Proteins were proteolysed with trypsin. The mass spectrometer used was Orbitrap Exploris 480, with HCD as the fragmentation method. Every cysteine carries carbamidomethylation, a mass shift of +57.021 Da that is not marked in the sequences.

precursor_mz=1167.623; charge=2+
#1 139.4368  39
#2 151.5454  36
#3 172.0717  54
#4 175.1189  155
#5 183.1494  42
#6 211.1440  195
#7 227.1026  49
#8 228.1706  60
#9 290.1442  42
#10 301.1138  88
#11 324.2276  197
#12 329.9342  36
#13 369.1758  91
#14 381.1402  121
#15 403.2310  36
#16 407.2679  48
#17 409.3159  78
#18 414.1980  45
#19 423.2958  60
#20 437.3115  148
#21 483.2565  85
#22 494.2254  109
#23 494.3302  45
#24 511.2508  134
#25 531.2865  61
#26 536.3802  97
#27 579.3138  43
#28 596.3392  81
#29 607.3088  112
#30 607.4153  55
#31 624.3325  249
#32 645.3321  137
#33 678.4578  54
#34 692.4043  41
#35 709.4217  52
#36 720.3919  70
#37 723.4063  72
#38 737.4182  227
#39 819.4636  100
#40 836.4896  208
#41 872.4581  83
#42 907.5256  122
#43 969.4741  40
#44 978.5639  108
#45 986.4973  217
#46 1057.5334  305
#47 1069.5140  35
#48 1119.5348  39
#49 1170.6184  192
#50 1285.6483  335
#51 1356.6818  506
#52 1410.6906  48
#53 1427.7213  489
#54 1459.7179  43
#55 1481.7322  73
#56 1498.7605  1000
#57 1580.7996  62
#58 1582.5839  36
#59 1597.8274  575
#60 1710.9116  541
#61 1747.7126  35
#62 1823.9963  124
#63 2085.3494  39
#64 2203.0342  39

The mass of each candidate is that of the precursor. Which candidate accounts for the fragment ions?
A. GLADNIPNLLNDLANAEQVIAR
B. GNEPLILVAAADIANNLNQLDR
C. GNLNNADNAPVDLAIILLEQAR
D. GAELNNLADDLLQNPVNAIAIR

Choice B, GNEPLILVAAADIANNLNQLDR. Compare the matched b and y ions: 1 for A, 24 for B, 2 for C and 2 for D.

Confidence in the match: firm, 99%
Identified fragments:
mz,ion
172.0717,b_2
175.1189,y_1
183.1494,int. PL-CO
211.1440,int. PL
227.1026,int. EP
290.1442,y_2
301.1138,b_3
324.2276,int. PLI
381.1402,b_4-NH3
403.2310,y_3
414.1980,int. DIAN
437.3115,int. PLIL
483.2565,a_5
494.2254,b_5-NH3
511.2508,b_5
531.2865,y_4
536.3802,int. PLILV
596.3392,a_6
607.3088,b_6-NH3
607.4153,int. PLILVA
624.3325,b_6
645.3321,y_5
709.4217,a_7
720.3919,b_7-NH3
737.4182,b_7
819.4636,b_8-NH3
836.4896,b_8
872.4581,y_7
907.5256,b_9
969.4741,y_8-NH3
978.5639,b_10
986.4973,y_8
1057.5334,y_9
1170.6184,y_10
1285.6483,y_11
1356.6818,y_12
1410.6906,y_13-NH3
1427.7213,y_13
1481.7322,y_14-NH3
1498.7605,y_14
1580.7996,y_15-NH3
1597.8274,y_15
1710.9116,y_16
1823.9963,y_17